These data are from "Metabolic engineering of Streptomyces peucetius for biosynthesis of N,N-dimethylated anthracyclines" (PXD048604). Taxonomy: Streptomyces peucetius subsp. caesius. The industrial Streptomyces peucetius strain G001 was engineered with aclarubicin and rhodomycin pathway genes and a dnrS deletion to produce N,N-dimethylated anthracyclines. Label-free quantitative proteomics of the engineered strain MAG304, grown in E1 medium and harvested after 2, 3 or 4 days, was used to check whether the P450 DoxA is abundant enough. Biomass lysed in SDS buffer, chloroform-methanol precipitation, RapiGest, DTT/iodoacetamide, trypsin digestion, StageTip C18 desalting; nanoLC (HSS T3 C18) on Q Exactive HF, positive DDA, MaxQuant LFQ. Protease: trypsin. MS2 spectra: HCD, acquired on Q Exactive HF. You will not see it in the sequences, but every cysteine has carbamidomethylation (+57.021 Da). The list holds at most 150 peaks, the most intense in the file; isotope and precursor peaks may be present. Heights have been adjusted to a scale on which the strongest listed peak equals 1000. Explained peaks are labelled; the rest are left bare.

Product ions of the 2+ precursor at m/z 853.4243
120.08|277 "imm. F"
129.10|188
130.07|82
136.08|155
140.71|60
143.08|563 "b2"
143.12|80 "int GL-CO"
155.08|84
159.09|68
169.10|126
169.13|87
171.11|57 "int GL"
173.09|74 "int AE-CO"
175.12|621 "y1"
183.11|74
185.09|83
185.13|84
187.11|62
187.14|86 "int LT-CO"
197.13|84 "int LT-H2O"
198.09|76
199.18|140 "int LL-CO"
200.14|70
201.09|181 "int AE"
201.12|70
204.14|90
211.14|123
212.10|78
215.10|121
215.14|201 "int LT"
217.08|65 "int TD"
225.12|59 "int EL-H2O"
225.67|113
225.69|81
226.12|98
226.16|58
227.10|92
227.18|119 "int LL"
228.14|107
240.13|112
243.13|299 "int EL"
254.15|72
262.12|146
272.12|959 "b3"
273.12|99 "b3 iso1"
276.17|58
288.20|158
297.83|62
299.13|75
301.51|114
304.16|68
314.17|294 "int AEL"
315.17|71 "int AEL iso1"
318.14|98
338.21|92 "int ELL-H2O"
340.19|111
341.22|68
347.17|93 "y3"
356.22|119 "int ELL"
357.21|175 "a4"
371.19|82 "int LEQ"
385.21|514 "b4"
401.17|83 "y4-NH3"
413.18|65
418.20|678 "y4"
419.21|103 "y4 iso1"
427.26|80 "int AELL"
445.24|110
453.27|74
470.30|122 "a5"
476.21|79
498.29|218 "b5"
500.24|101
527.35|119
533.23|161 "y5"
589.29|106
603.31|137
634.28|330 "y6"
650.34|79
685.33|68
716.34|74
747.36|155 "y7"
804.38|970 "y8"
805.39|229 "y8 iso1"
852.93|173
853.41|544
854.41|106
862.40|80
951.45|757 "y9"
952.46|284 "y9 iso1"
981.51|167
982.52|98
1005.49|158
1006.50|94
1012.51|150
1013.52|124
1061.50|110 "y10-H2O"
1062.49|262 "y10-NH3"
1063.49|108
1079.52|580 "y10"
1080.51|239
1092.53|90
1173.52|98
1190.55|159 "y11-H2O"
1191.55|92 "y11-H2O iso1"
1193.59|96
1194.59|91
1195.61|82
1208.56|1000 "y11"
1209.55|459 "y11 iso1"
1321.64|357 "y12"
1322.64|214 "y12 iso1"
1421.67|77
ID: AAELLEQFGLTDAGDR (0.99)
Modified residues: none
Molecular formula: C73H116N20O27
Theoretical neutral mass: 1704.8319 Da
Precursor error: +1.3 ppm
Intensity explained: 64%
Bonds covered: 13 of 15